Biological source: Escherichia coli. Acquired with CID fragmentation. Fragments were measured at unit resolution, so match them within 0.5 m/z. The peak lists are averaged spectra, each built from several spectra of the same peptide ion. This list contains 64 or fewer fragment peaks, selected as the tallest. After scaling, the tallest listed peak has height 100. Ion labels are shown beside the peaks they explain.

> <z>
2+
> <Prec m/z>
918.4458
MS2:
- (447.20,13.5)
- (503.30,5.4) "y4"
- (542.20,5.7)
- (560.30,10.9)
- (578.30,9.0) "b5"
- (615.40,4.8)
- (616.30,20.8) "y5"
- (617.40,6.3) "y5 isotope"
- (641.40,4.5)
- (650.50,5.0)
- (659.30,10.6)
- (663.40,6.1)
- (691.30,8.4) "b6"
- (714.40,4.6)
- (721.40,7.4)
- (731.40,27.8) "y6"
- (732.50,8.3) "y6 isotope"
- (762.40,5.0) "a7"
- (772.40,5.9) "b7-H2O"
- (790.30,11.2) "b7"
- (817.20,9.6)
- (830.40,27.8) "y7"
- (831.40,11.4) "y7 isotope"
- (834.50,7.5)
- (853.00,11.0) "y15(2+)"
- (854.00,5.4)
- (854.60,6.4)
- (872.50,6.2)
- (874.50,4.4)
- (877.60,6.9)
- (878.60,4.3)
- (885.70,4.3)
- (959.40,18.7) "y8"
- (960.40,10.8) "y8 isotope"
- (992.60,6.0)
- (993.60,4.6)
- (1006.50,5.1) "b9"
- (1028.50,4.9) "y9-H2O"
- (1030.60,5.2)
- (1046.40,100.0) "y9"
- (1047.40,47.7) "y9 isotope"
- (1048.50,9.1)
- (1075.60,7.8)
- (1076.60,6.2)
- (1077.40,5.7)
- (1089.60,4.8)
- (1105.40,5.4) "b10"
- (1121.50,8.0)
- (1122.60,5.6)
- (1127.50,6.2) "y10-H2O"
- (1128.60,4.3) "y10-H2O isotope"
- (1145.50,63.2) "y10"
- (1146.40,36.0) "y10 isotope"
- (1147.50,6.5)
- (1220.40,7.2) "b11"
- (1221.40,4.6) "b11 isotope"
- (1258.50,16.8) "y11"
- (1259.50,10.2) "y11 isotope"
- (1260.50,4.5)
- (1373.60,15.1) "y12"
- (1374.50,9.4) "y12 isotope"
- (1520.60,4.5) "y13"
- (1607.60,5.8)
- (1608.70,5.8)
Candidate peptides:
1. MPSFDIVSEVDLQEAR	very high
From protein: Nucleotide-binding protein YajQ (yajQ, P0A8E7); Position in protein: 1-16; Species: Escherichia coli; Order not shown by the fragments: P2-S3, Q13-R16